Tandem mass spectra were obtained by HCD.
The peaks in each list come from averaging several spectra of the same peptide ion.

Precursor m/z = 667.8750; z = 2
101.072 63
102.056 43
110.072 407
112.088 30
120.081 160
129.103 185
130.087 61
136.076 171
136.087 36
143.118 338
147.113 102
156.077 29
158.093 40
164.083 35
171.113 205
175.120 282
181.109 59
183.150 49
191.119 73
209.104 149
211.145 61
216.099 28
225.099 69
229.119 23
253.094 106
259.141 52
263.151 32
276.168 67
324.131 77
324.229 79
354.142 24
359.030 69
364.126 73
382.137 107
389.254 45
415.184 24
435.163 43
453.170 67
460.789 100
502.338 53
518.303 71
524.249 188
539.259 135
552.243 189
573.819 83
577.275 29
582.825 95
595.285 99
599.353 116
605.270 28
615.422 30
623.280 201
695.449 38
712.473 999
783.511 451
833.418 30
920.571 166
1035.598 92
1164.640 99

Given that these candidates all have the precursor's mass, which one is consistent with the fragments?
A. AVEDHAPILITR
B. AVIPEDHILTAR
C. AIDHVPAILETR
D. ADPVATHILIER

A
Matched fragment ions of the b and y series: 18 for A, 4 for B, 4 for C and 1 for D.

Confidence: secure, 99%
Annotated peaks:
y6	712.473
y7	783.511
Imm-H	110.072
a2	143.118
y1	175.120
b2	171.113
b6	623.280
b5	552.243
a5	524.249
y8	920.571
int(HA)	209.104
int(EDH)	382.137
int(DH)	253.094
y8 2+	460.789
a6	595.285
y10	1164.640
y10 2+	582.825
y9	1035.598
y10-H2O 2+	573.819
int(PIL)	324.229
int(DHA)	324.131
int(EDH-H2O)	364.126
y9 2+	518.303
int(DH-CO)	225.099
int(EDHA)	453.170
y2	276.168
int(PI)	211.145
int(HA-CO)	181.109
y4	502.338
y2-NH3	259.141
int(PI-CO)	183.150
y3	389.254
Imm-E	102.056
y1-NH3	158.093
y6-NH3	695.449
y5	615.422
Imm-R-NH3	112.088
b8	833.418
b6-H2O	605.270
b4	415.184
int(VE)	229.119